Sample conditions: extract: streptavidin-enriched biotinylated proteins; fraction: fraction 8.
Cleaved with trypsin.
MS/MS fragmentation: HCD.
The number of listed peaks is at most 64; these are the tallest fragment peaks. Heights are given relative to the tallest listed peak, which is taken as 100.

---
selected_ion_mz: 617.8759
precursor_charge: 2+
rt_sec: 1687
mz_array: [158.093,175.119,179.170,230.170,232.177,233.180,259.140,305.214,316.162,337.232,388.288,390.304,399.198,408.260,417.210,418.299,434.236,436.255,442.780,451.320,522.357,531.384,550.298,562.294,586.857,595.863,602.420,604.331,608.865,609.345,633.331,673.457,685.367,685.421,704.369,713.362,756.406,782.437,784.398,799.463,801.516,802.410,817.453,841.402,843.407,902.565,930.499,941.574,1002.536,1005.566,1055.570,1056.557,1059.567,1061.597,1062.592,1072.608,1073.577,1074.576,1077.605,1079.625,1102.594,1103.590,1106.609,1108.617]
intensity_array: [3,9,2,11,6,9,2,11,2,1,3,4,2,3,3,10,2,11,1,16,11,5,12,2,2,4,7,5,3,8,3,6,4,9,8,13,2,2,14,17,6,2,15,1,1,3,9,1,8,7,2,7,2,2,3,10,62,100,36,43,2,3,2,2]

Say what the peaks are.
  158.093 y1-17
  175.119 y1
  259.140 y2-17
  305.214 tag ion
  316.162 y3-17
  390.304 a1
  417.210 y4-17
  418.299 b1
  434.236 y4
  531.384 b2
  562.294 y5
  602.420 b3
  608.865 p-18^2+
  633.331 y6
  673.457 b4
  704.369 y7
  801.516 b5
  817.453 y8
  902.565 b6
  941.574 b7-18

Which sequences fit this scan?
[TMTpro]-LIAAQTGTR, 99%

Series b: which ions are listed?
b1, b2, b3, b4, b5 and b6.

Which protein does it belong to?
Ubiquitin-like protein 5 (Ubl5, Q9EPV8), residues 30 to 38; it is shared, with other genes numbering 1.

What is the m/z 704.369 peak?
mz=704.369; ion=y7; description=the last 7 residues (AAQTGTR), charge 1+

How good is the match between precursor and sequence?
The theoretical m/z is 617.8756, which gives an error of +0.5 ppm.